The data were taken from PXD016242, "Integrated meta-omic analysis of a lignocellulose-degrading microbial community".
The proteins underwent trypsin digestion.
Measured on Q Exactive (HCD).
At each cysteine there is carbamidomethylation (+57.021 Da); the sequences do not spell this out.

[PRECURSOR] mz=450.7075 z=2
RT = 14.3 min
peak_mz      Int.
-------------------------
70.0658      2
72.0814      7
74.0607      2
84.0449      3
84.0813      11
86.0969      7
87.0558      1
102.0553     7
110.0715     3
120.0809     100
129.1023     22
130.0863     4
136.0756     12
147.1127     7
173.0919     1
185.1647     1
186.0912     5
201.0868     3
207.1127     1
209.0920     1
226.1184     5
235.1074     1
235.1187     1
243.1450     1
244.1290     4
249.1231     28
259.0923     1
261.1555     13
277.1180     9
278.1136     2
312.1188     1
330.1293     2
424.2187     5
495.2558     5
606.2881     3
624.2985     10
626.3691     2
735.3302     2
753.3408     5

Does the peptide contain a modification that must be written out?
No modification to report.

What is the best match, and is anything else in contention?
FEEAYNK
Est. probability: 99%

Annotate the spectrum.
imm. E-H2O	84.04
imm. K-NH3	84.08
imm. N	87.06
imm. E	102.06
imm. F	120.08
y1-H2O	129.10
y1-NH3	130.09
imm. Y	136.08
y1	147.11
internal-EA-CO	173.09
internal-EA	201.09
internal-AY-CO	207.11
internal-AY	235.11
y2-H2O	243.15
y2-NH3	244.13
a2	249.12
internal-EE	259.09
y2	261.16
b2	277.12
internal-YN	278.11
internal-EEA-H2O	312.12
internal-EEA	330.13
y3	424.22
y4	495.26
y5-H2O	606.29
y5	624.30
y6-H2O	735.33
y6	753.34

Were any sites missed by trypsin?
No.

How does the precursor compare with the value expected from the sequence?
m/z calculated: 450.7085. Resulting error: -2.3 ppm.